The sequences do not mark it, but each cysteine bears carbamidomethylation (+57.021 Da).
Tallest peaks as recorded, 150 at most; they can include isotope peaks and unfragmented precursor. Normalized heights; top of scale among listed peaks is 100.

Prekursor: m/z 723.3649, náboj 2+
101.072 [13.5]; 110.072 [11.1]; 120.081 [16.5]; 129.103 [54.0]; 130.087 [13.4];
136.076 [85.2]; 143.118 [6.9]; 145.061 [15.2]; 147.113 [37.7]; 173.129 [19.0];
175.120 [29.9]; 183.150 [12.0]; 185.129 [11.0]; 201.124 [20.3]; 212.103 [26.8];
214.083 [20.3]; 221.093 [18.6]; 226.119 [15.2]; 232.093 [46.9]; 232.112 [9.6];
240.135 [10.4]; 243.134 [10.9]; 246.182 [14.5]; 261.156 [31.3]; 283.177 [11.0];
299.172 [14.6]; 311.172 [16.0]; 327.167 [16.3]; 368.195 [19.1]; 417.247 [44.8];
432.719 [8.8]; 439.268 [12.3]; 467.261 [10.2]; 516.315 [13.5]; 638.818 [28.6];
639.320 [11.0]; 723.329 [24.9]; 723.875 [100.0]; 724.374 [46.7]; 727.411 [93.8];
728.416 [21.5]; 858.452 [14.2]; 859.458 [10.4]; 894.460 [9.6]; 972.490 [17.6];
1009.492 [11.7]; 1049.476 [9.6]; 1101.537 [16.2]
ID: SGSLENMPNVGVNK 90%
Modifications: none
Chemical formula: C59H100N18O22S
Mass error: +11.9 ppm
Intensity explained: 52%
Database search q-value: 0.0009
Protein: Biliverdin reductase A (BLVRA, A0A9L0T5K6)
Position in protein: 330-343
Observed mass: 1444.715 Da
What each peak is: y1-H2O at 129.103; y1-NH3 at 130.087; b2 at 145.061; y1 at 147.113; internal SL-CO at 173.129; internal SL at 201.124; internal PN at 212.103; b3-H2O at 214.083; b3 at 232.093; internal LE at 243.134; y2 at 261.156; internal PNV at 311.172; b4-H2O at 327.167; internal PNVG at 368.195; y4 at 417.247; internal PNVGV at 467.261; y5 at 516.315; y7 at 727.411; y7 M+1 at 728.416; y8 at 858.452; y8 M+1 at 859.458; y9 at 972.490; y10 at 1101.537

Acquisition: The sample under study is from Equus caballus. Synovial fluid treated with hyaluronidase and filtered; native or ProteoMiner-depleted; trypsin (plus Lys-C for depleted) digestion; nanoLC Q Exactive, 60, 90 or 120 min gradients. Sample conditions: material: synovial fluid; extract: ProteoMiner depleted. Proteolysis: trypsin. The peptides were measured on Q Exactive.